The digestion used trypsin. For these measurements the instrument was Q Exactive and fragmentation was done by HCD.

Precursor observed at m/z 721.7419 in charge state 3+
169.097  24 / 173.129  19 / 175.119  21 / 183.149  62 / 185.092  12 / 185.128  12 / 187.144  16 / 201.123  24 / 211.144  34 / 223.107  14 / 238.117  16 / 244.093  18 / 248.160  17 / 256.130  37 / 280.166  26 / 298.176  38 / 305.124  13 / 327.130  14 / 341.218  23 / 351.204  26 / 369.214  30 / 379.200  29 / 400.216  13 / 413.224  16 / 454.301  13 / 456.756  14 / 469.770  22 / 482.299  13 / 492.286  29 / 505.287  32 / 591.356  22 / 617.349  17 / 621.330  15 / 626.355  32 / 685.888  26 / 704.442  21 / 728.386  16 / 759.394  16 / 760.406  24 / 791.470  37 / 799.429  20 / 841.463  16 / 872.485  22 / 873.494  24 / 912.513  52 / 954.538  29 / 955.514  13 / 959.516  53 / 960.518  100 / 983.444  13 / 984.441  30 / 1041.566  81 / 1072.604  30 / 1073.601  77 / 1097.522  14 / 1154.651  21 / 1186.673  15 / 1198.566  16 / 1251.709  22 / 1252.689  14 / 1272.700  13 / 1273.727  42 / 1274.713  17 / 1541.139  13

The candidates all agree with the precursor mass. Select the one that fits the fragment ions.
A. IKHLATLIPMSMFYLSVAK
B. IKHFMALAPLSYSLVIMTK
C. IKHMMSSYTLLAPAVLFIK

The answer is IKHFMALAPLSYSLVIMTK, option B. Matching the b and y ions to the spectrum gives 0 for A, 16 for B and 0 for C.

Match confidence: 0.99
Explained peaks:
- 1041.566: y9
- 912.513: b8
- 298.176: internal PLS
- 791.470: y7
- 505.287: b9²⁺
- 626.355: y11²⁺
- 369.214: internal APLS
- 379.200: y3
- 954.538: y8
- 492.286: y4
- 280.166: internal PLS-H2O
- 591.356: y5
- 1251.709: y11
- 1154.651: y10
- 704.442: y6
- 617.349: y11-H2O²⁺
- 248.160: y2
- 728.386: b6
- 841.463: b7
- 456.756: b8²⁺